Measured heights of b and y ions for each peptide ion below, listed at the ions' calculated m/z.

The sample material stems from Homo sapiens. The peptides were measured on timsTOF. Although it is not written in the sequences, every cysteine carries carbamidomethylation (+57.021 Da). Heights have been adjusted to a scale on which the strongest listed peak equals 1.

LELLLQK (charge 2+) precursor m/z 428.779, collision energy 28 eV
243.134/0.56 b2;
356.218/0.85 b3;
388.255/0.49 y3;
469.302/0.33 b4;
501.340/1.00 y4;
614.424/0.18 y5;
743.466/0.55 y6

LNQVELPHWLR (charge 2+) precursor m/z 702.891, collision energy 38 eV
356.193/1.00 b3;
611.341/0.80 y4;
708.394/0.54 y5;
821.478/0.67 y6;
950.521/0.48 y7;
1049.589/0.28 y8;
1177.648/0.36 y9;
1291.691/0.30 y10

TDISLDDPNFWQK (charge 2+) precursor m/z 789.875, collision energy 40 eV
217.082/0.50 b2;
275.171/0.87 y2;
330.166/0.33 b3;
417.198/0.67 b4;
461.251/0.42 y3;
530.282/0.56 b5;
608.319/0.65 y4;
645.309/0.60 b6;
722.362/0.35 y5;
760.336/0.51 b7;
819.415/1.00 y6;
934.442/0.58 y7;
971.432/0.26 b9;
1049.469/0.66 y8;
1118.500/0.15 b10;
1162.553/0.66 y9;
1249.585/0.26 y10

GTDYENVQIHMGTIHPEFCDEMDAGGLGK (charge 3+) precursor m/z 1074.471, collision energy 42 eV
317.218/1.00 y3;
680.252/0.37 b6;
779.321/0.39 b7;
848.891/0.48 b15^2;
1020.463/0.13 b9;
1157.522/0.25 b10;
1222.046/0.30 y22^2

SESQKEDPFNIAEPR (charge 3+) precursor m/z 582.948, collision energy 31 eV
272.172/0.22 y2;
472.251/1.00 y4;
472.253/0.25 y8^2;
585.336/0.23 y5;
658.336/0.40 y11^2;
689.310/0.26 b6;
699.378/0.32 y6;
722.365/0.23 y12^2;
738.336/0.36 b13^2;
804.337/0.16 b7;
846.447/0.18 y7;
901.390/0.03 b8;
943.500/0.11 y8;
1048.458/0.03 b9

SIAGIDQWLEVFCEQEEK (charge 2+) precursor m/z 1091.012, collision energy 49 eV
533.257/0.38 y4;
557.293/1.00 b6;
662.299/0.81 y5;
685.352/0.64 b7;
822.330/0.32 y6;
1068.467/0.91 y8;
1113.557/0.75 b10;
1197.509/0.68 y9

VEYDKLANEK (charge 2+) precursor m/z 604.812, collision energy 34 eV
392.182/0.07 b3;
461.235/0.38 y4;
574.320/0.43 y5;
635.304/0.59 b5;
702.414/0.21 y6;
748.388/0.48 b6;
817.441/0.56 y7;
819.425/0.50 b7;
933.468/0.32 b8;
980.505/1.00 y8;
1062.510/0.59 b9;
1109.547/0.64 y9

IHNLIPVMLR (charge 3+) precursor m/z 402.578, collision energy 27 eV
251.150/1.00 b2;
288.203/0.44 y2;
365.193/0.55 b3;
419.243/0.42 y3;
478.277/0.47 b4;
518.312/0.61 y4;
615.365/0.55 y5

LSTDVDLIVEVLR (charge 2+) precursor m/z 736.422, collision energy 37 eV
288.203/0.45 y2;
516.266/0.62 b5;
615.382/0.68 y5;
631.293/0.68 b6;
728.466/0.85 y6;
744.377/1.00 b7;
841.551/0.31 y7;
956.530/0.11 b9;
956.578/0.45 y8;
1055.646/0.41 y9;
1170.673/0.39 y10;
1271.721/0.20 y11

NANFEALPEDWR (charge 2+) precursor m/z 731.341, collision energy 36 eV
300.130/0.18 b3;
361.198/1.00 y2;
447.199/0.74 b4;
576.241/0.07 b5;
647.278/0.41 b6;
702.321/0.80 y5;
760.362/0.15 b7;
815.405/0.41 y6;
886.442/0.73 y7;
1015.484/0.67 y8;
1162.553/0.38 y9

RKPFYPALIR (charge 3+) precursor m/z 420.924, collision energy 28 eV
285.192/0.68 y5^2;
285.203/0.47 b2;
288.203/0.35 y2;
382.256/0.37 b3;
401.287/0.52 y3;
472.324/0.57 y4;
529.325/0.72 b4;
569.377/1.00 y5;
692.388/0.27 b5;
732.440/0.55 y6;
860.478/0.62 b7;
879.509/0.16 y7

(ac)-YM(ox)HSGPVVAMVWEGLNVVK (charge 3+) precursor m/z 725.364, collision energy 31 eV
459.293/0.31 y4;
472.764/0.55 y8^2;
522.298/0.46 y9^2;
623.337/0.05 y11^2;
629.398/0.65 y6;
758.441/0.40 y7;
911.488/0.77 y17^2;
944.520/1.00 y8;
1043.588/0.42 y9;
1174.629/0.15 y10

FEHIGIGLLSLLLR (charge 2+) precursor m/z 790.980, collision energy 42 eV
414.177/0.34 b3;
527.261/0.76 b4;
584.283/0.57 b5;
697.367/0.57 b6;
714.487/0.64 y6;
754.388/0.24 b7;
884.593/0.48 y8;
1054.698/0.48 y10;
1167.782/1.00 y11